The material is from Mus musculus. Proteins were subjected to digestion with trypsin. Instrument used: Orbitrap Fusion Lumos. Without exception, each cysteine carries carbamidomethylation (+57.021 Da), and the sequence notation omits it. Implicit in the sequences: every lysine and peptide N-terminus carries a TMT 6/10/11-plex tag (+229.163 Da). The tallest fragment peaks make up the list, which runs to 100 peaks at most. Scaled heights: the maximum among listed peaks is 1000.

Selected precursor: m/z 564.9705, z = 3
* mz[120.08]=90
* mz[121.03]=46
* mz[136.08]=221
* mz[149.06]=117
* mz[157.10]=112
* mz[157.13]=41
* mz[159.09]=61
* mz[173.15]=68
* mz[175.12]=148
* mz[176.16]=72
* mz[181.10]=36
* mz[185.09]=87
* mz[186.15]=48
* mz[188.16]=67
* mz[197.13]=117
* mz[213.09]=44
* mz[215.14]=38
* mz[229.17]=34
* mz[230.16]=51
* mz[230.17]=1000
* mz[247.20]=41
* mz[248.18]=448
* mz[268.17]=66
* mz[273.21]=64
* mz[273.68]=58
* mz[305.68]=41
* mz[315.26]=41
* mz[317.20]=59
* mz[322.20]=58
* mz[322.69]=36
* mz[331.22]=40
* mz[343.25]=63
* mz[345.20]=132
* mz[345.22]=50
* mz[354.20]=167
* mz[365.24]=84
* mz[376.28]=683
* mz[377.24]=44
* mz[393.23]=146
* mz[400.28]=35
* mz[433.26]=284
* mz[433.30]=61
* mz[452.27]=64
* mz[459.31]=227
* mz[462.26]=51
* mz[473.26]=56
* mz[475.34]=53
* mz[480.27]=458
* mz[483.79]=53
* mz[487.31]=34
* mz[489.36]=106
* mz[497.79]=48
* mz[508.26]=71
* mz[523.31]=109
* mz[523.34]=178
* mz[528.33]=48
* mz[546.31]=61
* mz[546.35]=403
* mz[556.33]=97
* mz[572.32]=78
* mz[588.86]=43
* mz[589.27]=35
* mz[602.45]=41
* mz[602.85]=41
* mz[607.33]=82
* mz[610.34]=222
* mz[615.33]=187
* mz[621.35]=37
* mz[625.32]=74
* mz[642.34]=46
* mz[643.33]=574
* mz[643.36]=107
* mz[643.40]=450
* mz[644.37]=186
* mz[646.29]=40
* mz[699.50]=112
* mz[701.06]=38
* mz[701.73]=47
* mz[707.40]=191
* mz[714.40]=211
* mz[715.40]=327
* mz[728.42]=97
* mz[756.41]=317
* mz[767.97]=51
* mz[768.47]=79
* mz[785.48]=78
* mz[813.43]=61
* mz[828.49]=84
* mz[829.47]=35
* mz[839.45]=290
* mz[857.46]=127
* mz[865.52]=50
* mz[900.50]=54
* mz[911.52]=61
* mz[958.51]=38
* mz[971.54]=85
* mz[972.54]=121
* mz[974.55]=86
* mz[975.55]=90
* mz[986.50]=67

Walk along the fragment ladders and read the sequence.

For the precursor at m/z 564.9705 in charge state 3+, the neutral mass is 1691.890 Da.

We read the y series from the C-terminus, starting from water plus a proton (19.018):
y1 376.28: +357.26 = K(+229.16)
y2 523.31: +147.03 = M(+15.99)
y3 610.34: +87.03 = S
y4 707.40: +97.06 = P
Whole peptide (MH+) minus the last y ion: 985.50 = an unread stretch

From a start of one proton (1.007), the b ions read from the N-terminal end:
b1 393.23: +392.22 = Y with the terminal +229.16
b2 480.27: +87.04 = S
b3 643.33: +163.06 = Y
b4 756.41: +113.08 = L/I
b5 857.46: +101.05 = T
b6 986.50: +129.04 = E

The peptide matched here is YSYLTEPSM[Oxidation]K; its mass is calculated as 1691.885 Da. The masses do not tell L from I, so that choice is not read from the ladders.

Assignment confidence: 0.99
Fragment ions:
  136.08 imm. Y
  230.17 intact tag
  273.68 y3-64^2
  305.68 y3^2
  322.20 y4-64^2
  345.20 y4-18^2
  354.20 y4^2
  365.24 a1
  376.28 y1
  393.23 b1
  452.27 a2
  459.31 y2-64
  462.26 b2-18
  480.27 b2
  523.31 y2
  546.35 y3-64
  610.34 y3
  615.33 a3
  625.32 b3-18
  643.33 b3
  643.40 y4-64
  707.40 y4
  728.42 a4
  756.41 b4
  829.47 a5
  839.45 b5-18
  857.46 b5
  958.51 a6
  986.50 b6